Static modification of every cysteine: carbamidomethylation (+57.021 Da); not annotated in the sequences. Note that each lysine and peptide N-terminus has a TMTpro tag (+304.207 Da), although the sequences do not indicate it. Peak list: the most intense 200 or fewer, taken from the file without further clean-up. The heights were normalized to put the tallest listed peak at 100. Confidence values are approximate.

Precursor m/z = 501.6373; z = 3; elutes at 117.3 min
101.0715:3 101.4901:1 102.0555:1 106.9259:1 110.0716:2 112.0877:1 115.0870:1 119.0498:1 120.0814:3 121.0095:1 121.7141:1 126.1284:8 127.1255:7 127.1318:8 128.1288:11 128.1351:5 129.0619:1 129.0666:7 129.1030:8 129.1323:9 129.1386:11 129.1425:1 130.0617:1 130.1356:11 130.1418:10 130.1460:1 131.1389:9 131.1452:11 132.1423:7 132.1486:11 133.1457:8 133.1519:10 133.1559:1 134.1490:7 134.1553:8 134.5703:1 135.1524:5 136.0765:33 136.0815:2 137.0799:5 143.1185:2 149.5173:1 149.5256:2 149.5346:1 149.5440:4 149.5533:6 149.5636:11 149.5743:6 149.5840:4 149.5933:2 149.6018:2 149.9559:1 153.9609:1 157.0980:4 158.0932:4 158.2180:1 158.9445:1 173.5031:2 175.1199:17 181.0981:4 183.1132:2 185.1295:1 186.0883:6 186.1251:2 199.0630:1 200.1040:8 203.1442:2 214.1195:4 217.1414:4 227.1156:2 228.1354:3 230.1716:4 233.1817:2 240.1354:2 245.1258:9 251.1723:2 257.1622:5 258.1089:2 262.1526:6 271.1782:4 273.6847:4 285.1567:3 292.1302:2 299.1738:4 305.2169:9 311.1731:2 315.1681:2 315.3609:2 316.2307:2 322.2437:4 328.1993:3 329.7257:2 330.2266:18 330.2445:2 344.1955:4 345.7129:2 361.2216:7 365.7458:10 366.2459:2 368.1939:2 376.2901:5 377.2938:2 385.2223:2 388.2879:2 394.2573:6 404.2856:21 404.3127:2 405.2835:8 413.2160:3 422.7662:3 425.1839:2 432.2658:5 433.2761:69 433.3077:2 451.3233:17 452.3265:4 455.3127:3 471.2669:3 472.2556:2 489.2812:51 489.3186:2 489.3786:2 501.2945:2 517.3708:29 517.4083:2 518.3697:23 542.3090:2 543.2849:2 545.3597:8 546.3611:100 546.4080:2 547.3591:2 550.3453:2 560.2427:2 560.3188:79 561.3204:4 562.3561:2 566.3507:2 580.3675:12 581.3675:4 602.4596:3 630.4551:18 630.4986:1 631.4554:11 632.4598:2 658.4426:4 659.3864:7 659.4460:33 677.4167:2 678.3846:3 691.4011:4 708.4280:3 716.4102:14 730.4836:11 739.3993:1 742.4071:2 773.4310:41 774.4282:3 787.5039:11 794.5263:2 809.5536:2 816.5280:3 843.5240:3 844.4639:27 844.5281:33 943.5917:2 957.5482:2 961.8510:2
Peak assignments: 175.12 = y1, 262.15 = y2, 361.22 = y3, 489.28 = y5, 560.32 = y6, 659.39 = y7, 716.41 = y8, 773.43 = y9, 844.46 = y10, 957.55 = y11, 433.28 = b1, 546.36 = b2, 659.45 = b3, 730.48 = b4, 787.50 = b5, 844.53 = b6, 943.59 = b7, 158.09 = y1-NH3, 245.13 = y2-NH3, 344.20 = y3-NH3, 471.27 = y5-H2O, 472.26 = y5-NH3, 542.31 = y6-H2O, 405.28 = a1, 816.53 = a6, 129.07 = int(AG), 129.10 = int(GV-CO), 157.10 = int(GV), 185.13 = int(LA), 186.09 = int(AGG), 200.10 = int(AGA), 214.12 = int(GGV), 228.14 = int(GVA), 285.16 = int(AGGV), 299.17 = int(LAGG), 315.17 = int(GAVS), 101.07 = immonium Q, 112.09 = immonium R-NH3, 305.22 = intact tag, 126.13 = reporter ion, 127.13 = reporter ion, 127.13 = reporter ion, 128.13 = reporter ion, 128.14 = reporter ion, 129.13 = reporter ion, 129.14 = reporter ion, 129.14 = reporter ion, 130.14 = reporter ion, 130.14 = reporter ion, 130.15 = reporter ion, 131.14 = reporter ion, 131.15 = reporter ion, 132.14 = reporter ion, 132.15 = reporter ion, 133.15 = reporter ion, 133.15 = reporter ion, 133.16 = reporter ion, 134.15 = reporter ion, 134.16 = reporter ion, 135.15 = reporter ion, 547.36 = b2 isotope, 561.32 = y6 isotope, 774.43 = y9 isotope
Ranking:
* QLLAGGVAGAVSR (confidence 99%)
Formula: C59[13C]7H116N18[15N]2O19
Monoisotopic mass: 1501.8901 Da
Precursor mass error: -0.0 ppm
Share of listed intensity explained: 64%
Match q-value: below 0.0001
Organism: Mus musculus
Order not fixed by the main ion series: G9-A10

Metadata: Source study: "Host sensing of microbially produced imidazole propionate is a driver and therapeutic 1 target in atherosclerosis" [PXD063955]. Taxonomy: Mus musculus. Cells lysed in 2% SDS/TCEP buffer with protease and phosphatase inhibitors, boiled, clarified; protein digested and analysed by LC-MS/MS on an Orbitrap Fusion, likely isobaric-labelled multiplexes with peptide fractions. Digestion enzyme: trypsin. MS2 spectra: HCD, acquired on Orbitrap Fusion.